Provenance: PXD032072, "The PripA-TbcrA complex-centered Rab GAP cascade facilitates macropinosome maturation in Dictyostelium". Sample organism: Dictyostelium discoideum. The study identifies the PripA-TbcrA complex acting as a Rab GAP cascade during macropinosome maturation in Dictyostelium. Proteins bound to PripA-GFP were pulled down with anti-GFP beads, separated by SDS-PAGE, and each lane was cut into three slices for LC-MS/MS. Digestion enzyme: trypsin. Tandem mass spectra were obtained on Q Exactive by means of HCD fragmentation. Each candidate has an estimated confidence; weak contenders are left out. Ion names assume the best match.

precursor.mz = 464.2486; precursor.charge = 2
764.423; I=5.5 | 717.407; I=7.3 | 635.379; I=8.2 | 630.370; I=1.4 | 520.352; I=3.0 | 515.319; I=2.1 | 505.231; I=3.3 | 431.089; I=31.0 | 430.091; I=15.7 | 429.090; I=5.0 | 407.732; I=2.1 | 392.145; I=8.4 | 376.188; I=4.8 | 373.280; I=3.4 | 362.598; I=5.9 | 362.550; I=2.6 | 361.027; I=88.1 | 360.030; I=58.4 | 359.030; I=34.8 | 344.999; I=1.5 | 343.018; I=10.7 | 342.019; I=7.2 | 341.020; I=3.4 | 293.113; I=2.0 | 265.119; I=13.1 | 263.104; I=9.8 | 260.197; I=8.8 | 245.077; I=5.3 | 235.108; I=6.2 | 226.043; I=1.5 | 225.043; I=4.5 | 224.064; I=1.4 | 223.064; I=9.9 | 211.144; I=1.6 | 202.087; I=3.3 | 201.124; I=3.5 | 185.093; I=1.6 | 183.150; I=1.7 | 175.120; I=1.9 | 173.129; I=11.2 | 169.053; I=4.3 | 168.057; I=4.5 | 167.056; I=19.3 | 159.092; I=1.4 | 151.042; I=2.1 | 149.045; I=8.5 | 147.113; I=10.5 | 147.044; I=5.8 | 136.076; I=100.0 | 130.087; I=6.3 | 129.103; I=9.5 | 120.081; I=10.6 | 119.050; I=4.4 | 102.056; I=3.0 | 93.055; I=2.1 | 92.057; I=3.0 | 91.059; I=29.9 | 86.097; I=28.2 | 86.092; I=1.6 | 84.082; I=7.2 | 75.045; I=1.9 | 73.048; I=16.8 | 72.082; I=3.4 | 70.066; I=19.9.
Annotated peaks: 147.113 is y1 | 260.197 is y2 | 373.280 is y3 | 520.352 is y4 | 635.379 is y5 | 764.423 is y6 | 293.113 is b2 | 129.103 is y1-H2O | 130.087 is y1-NH3 | 265.119 is a2 | 376.188 is internal DFL | 392.145 is internal EDF | 505.231 is internal EDFL | 84.082 is immonium K-NH3 | 86.097 is immonium L/I | 102.056 is immonium E | 120.081 is immonium F | 136.076 is immonium Y
Peptide matches:
- YEDFLLK (95%)
Calculated monoisotopic mass: 926.4749 Da
Precursor error: +8.3 ppm
Share of listed intensity explained: 33%
Bond coverage: 6 of 6
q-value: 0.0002
Order not fixed by the main ion series: none